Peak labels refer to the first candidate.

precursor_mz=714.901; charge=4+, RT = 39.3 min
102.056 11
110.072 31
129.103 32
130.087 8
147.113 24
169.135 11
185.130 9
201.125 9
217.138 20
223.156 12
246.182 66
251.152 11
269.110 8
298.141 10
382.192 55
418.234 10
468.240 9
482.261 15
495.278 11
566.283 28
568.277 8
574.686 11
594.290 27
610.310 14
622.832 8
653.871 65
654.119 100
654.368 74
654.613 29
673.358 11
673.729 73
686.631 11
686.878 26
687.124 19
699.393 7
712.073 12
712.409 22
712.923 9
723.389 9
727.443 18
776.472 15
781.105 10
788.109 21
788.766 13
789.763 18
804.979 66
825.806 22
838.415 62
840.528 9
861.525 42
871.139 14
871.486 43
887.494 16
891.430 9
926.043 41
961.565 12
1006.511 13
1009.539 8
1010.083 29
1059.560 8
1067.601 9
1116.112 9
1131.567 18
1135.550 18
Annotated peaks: 147.113 y1 | 246.182 y2 | 418.234 y4 | 727.443 y7 | 840.528 y8 | 712.409 y13++ | 776.472 y14++ | 804.979 y15++ | 861.525 y16++ | 574.686 y16+++ | 926.043 y17++ | 961.565 y18++ | 1010.083 y19++ | 673.729 y19+++ | 1067.601 y20++ | 712.073 y20+++ | 788.109 y22+++ | 825.806 y23+++ | 871.486 y24+++ | 653.871 y24++++ | 686.631 y25++++ | 382.192 b3 | 495.278 b4 | 610.310 b5 | 723.389 b6 | 838.415 b7 | 468.240 b8++ | 1006.511 b9 | 1135.550 b10 | 568.277 b10++ | 871.139 b24+++ | 129.103 y1-H2O | 130.087 y1-NH3 | 217.138 a2 | 223.156 HI-CO internal | 251.152 HI internal | 269.110 MH internal | 298.141 PAE internal | 482.261 PLVGD internal | 102.056 immonium E | 110.072 immonium H | 654.119 y24++++ isotope | 654.368 y24++++ 2nd isotope | 654.613 y24++++ 3rd isotope | 686.878 y25++++ isotope | 687.124 y25++++ 2nd isotope
First choice: IMHIDIDPAEIGKNVRVDIPLVGDVK 99%
Formula: C127H214N34O38S
Calculated monoisotopic mass: 2855.5579 Da
Matched intensity: 85%
Bond coverage: 18 of 25
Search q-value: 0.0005
Observed mass: 2855.575 Da

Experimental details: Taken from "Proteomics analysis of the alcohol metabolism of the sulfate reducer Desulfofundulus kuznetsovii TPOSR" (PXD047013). Biological source: Desulfofundulus sp. TPOSR. The study asks which enzymes a newly isolated thermophilic sulfate reducer uses to oxidise methanol, since its methyl transferase operon is incomplete. Cells were grown with sulfate and methanol, ethanol or lactate as electron donor, in medium with or without cobalt and vitamin B12, and whole-cell proteomes were compared by label-free quantification. Cleavage enzyme: trypsin. The measurements used Orbitrap Exploris 480 as the mass spectrometer and HCD for fragmentation.